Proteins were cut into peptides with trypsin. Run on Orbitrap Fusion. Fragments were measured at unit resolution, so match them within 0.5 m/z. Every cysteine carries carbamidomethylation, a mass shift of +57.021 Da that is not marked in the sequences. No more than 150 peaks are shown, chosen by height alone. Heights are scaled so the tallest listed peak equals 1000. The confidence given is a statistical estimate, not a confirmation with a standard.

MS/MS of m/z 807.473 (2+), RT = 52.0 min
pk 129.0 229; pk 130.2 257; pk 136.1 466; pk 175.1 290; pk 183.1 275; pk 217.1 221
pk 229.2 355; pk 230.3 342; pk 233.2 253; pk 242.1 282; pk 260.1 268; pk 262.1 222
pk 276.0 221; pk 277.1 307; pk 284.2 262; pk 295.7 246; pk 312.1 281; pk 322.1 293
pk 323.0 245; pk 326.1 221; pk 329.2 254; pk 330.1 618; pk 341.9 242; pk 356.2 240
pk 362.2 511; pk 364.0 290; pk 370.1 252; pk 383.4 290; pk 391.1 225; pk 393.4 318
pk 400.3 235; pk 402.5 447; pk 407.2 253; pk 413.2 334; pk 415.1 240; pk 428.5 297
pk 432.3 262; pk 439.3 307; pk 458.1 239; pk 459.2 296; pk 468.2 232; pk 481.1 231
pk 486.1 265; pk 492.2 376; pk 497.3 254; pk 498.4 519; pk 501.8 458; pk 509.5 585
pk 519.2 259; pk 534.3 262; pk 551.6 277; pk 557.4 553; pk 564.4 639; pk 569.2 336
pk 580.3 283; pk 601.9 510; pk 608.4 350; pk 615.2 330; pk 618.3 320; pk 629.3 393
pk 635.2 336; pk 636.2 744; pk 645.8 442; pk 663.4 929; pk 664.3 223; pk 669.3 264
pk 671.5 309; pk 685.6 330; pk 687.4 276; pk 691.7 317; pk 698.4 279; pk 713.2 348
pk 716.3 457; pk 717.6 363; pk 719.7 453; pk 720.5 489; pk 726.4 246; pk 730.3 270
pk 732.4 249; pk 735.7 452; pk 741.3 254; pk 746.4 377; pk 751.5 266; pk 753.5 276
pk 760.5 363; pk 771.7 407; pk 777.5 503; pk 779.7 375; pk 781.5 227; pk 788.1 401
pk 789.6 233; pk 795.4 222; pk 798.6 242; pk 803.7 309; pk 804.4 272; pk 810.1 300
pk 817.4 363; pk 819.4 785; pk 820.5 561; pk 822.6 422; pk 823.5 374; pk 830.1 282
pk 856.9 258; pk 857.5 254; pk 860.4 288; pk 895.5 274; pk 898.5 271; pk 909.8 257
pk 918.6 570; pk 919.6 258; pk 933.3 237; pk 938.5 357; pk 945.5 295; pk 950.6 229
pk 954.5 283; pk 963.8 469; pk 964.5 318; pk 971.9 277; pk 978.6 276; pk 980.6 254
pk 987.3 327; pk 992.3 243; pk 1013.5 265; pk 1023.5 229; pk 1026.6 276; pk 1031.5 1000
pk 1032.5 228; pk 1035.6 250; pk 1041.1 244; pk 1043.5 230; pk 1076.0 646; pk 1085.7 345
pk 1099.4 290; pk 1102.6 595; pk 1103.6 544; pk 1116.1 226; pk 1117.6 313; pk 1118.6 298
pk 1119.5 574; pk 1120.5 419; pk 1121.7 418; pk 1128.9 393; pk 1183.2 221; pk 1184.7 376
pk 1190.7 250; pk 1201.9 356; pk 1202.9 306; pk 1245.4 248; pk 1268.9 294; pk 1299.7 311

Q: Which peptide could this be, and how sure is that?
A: LGIEVAIVVGGGNIFR
Confidence: almost certain, 99%
Other candidates: n/a

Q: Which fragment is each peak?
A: 175.1 y1 | 284.2 b3 | 322.1 y2 | 413.2 b4 | 663.4 y6 | 664.3 y6 13C | 720.5 y7 | 795.4 b8 | 798.6 p-H2O^2+ | 819.4 y8 | 918.6 y9 | 919.6 y9 13C | 1031.5 y10 | 1032.5 y10 13C | 1102.6 y11 | 1201.9 y12 | 1202.9 y12 13C